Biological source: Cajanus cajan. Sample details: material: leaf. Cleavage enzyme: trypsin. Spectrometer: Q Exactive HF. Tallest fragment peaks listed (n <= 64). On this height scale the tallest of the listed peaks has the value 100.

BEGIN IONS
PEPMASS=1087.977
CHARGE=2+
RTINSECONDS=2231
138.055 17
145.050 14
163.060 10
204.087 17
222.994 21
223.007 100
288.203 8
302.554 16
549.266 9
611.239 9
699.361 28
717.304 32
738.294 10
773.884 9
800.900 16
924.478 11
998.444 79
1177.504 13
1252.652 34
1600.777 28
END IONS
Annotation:
y6: 717.304
y9 +PPS: 998.444
b5: 549.266
b11: 1177.504
Best candidate: ASKFDAENAENPPSPDEDNK
Certainty: 60%
Other contenders: something else - 40%